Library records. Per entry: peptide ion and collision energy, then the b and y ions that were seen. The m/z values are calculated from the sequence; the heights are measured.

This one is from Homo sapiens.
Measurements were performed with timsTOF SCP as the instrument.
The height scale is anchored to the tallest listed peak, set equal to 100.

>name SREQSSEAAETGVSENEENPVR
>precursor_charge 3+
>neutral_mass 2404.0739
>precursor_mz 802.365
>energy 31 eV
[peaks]
804.348 = 100% = b(7); 429.209 = 68% = y(7)++; 617.271 = 59% = b(12)++; 1066.454 = 57% = b(20)++; 615.291 = 49% = y(11)++;
857.411 = 31% = y(7); 1073.486 = 29% = y(9); 371.240 = 28% = y(3); 765.855 = 25% = y(14)++; 485.283 = 18% = y(4)

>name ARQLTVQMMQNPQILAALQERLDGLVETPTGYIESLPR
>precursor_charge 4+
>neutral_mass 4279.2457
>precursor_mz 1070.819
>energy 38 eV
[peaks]
617.327 = 100% = y(11)++; 566.803 = 51% = y(10)++; 763.882 = 41% = b(13)++; 1321.213 = 32% = y(24)++; 681.849 = 30% = y(12)++;
1068.574 = 29% = b(19)++; 594.305 = 28% = b(10)++; 651.326 = 28% = b(11)++; 714.414 = 28% = y(6); 1229.153 = 28% = y(22)++;
820.424 = 27% = b(14)++; 1004.545 = 26% = b(18)++; 272.172 = 25% = y(2); 1035.547 = 24% = y(9); 1132.600 = 24% = y(10);
787.925 = 23% = y(14)++; 877.478 = 22% = y(7); 601.330 = 22% = y(5); 1193.634 = 22% = y(21)++; 472.288 = 22% = y(4);
731.383 = 21% = y(13)++; 570.336 = 20% = b(5); 912.485 = 20% = b(16)++; 948.003 = 19% = b(17)++; 1137.092 = 17% = y(20)++;
385.256 = 16% = y(3); 1233.647 = 15% = y(11); 669.404 = 13% = b(6); 876.966 = 12% = b(15)++; 1059.544 = 12% = b(9);
928.503 = 10% = b(8); 934.499 = 8% = y(8); 797.463 = 6% = b(7)

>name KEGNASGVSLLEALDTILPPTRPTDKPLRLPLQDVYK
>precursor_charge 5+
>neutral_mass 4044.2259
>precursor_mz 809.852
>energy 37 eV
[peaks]
735.446 = 100% = y(12)++; 593.309 = 76% = b(12)++; 310.176 = 52% = y(2); 743.368 = 46% = b(8); 500.246 = 46% = b(5);
587.278 = 46% = b(6); 793.407 = 46% = b(16)++; 849.949 = 46% = b(17)++; 628.828 = 36% = b(13)++; 409.245 = 34% = y(3);
685.370 = 34% = b(14)++; 528.788 = 33% = b(11)++; 472.246 = 32% = b(10)++; 1256.648 = 32% = b(13); 1056.568 = 31% = b(11);
524.271 = 31% = y(4); 429.209 = 28% = b(4); 830.400 = 27% = b(9); 943.484 = 25% = b(10); 644.300 = 25% = b(7);
1117.636 = 24% = y(19)++; 862.467 = 16% = y(7); 1185.611 = 10% = b(12)

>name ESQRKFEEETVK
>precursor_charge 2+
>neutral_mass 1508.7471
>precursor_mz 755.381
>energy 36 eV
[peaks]
629.337 = 100% = b(5); 881.425 = 96% = y(7); 347.229 = 93% = y(3); 905.448 = 79% = b(7); 734.357 = 76% = y(6);
605.314 = 75% = y(5); 476.271 = 73% = y(4); 1264.580 = 58% = b(10); 1163.533 = 46% = b(9); 501.242 = 43% = b(4)

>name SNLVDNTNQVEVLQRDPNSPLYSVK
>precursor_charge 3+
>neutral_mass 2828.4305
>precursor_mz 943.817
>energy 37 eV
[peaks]
315.166 = 100% = b(3); 702.367 = 83% = y(12)++; 758.910 = 82% = y(13)++; 529.262 = 72% = b(5); 872.965 = 62% = y(15)++;
1258.143 = 59% = y(22)++; 1094.074 = 48% = y(19)++; 808.444 = 46% = y(14)++; 1043.550 = 46% = y(18)++; 1151.095 = 41% = y(20)++;
414.235 = 35% = b(4); 913.456 = 35% = b(16)++; 638.338 = 31% = y(11)++; 922.499 = 30% = y(16)++; 1004.541 = 30% = y(9);
643.305 = 29% = b(6); 1208.609 = 27% = y(21)++; 333.213 = 25% = y(3); 1085.522 = 24% = b(10); 986.454 = 20% = b(9);
744.352 = 18% = b(7); 496.277 = 16% = y(4); 1342.170 = 15% = b(24)++; 858.395 = 15% = b(8); 1214.565 = 15% = b(11)

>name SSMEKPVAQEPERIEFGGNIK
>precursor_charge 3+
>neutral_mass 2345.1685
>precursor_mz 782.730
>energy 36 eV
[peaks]
892.471 = 100% = y(16)++; 374.240 = 98% = y(3); 758.891 = 89% = y(13)++; 592.784 = 87% = b(11)++; 759.371 = 87% = b(7);
694.862 = 66% = y(12)++; 435.154 = 63% = b(4); 1043.997 = 57% = b(19)++; 635.351 = 50% = y(6); 877.478 = 48% = y(8);
1100.539 = 34% = b(20)++; 1021.039 = 18% = y(18)++; 563.249 = 15% = b(5)